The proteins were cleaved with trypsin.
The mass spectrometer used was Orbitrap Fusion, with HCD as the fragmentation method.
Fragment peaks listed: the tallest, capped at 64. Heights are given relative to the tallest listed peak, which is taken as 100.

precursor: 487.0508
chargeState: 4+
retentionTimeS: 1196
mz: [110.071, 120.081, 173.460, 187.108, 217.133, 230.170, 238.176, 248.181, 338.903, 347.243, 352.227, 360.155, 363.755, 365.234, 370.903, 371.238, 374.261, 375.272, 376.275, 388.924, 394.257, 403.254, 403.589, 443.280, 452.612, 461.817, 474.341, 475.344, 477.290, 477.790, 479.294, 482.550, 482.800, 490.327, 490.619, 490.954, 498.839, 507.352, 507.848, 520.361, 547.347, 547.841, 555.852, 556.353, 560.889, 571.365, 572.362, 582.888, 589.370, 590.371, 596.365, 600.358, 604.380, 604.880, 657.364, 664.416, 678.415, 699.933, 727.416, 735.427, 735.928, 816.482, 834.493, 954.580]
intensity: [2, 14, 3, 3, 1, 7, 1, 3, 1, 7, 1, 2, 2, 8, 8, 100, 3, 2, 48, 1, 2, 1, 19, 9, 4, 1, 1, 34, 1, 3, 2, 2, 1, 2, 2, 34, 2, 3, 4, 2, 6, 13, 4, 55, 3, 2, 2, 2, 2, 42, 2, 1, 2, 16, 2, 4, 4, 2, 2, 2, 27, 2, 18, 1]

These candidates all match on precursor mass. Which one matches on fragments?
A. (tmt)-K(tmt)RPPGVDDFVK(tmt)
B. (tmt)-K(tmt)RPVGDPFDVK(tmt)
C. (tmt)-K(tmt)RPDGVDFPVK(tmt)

B ((tmt)-K(tmt)RPVGDPFDVK(tmt)). b and y ions matched in the spectrum: 7 for A, 14 for B and 8 for C.

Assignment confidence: very likely
Fragment matches: 376.275 is y1; 475.344 is y2; 238.176 is y2 2+; 590.371 is y3; 834.493 is y5; 498.839 is b5 2+; 556.353 is b6 2+; 371.238 is b6 3+; 604.880 is b7 2+; 403.589 is b7 3+; 678.415 is b8 2+; 452.612 is b8 3+; 735.928 is b9 2+; 490.954 is b9 3+; 572.362 is y3-H2O; 816.482 is y5-H2O; 363.755 is b2-NH3 2+; 461.817 is b4-NH3 2+; 490.327 is b5-NH3 2+; 547.347 is b6-H2O 2+; 547.841 is b6-NH3 2+; 596.365 is b7-NH3 2+; 727.416 is b9-NH3 2+; 482.550 is parent-H2O 4+; 482.800 is parent-NH3 4+; 360.155 is DPF internal; 120.081 is immonium F; 230.170 is cleaved tag